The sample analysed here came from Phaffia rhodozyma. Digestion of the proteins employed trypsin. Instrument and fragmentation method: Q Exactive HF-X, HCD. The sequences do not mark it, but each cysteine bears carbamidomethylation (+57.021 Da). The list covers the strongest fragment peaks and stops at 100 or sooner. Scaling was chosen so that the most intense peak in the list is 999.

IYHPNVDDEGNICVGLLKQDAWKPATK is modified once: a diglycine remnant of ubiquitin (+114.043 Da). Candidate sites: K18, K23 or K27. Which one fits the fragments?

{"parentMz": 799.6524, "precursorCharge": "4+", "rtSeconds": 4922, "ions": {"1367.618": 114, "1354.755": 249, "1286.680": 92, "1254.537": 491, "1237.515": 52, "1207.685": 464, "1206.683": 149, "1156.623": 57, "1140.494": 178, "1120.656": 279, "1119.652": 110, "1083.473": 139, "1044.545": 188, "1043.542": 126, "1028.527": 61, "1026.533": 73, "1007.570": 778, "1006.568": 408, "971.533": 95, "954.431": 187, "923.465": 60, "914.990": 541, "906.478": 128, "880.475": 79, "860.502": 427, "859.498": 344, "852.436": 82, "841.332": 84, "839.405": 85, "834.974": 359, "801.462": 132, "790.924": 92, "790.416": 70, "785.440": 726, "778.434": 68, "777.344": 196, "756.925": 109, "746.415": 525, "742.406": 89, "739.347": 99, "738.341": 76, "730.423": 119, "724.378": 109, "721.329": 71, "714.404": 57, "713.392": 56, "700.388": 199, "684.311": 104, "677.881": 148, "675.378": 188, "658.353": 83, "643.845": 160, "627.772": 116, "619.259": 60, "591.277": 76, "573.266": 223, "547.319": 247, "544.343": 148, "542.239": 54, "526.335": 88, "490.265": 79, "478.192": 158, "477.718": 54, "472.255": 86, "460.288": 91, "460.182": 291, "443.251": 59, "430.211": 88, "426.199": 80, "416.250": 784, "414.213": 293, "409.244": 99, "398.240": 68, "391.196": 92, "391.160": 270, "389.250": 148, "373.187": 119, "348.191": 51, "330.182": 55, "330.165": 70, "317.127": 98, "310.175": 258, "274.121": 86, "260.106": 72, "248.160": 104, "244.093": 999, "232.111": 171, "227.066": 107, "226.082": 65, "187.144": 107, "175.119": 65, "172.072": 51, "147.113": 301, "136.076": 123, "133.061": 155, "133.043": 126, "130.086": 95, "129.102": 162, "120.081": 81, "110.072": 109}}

Position of the modification: K18. Written out: IYHPNVDDEGNICVGLLK[GG]QDAWKPATK. Take y(5)+ at 544.343, y(7)+ at 801.462 and y(9)+ at 1044.545: this evidence fits K18 and not K23. The modification must be on K18, not on K27, to fit y(1)+ at 147.113, y(4)+ at 416.250 and y(9)+ at 1044.545.

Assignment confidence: confident
Peak labels:
y(4)+ 416.250
y(13)++ 785.440
y(15)++ 914.990
b(11)+ 1254.537
y(14)++ 834.974
y(1)+ 147.113
b(3)+ 414.213
y(11)++ 700.388
y(9)+ 1044.545
b(8)+ 954.431
b(10)+ 1140.494
y(1)-H2O+ 129.102
y(10)++ 643.845
y(5)+ 544.343
b(9)+ 1083.473
y(7)+ 801.462
y(15)-NH3++ 906.478
imm. C(cam) 133.043
imm. Y 136.076
y(6)+ 730.423
internal ICV 373.187
b(11)++ 627.772
b(12)+ 1367.618
b(6)+ 724.378
imm. H 110.072
y(12)++ 756.925
b(12)++ 684.311
y(2)+ 248.160
internal CVG 317.127
y(16)++ 971.533
y(1)-NH3+ 130.086
y(10)+ 1286.680
internal ICVG 430.211
y(5)-H2O+ 526.335
b(7)+ 839.405
internal PNVD 426.199
y(9)-H2O+ 1026.533
y(4)-H2O+ 398.240
b(11)-NH3++ 619.259
y(6)-NH3+ 713.392
b(9)++ 542.239
b(8)++ 477.718
b(11)-NH3+ 1237.515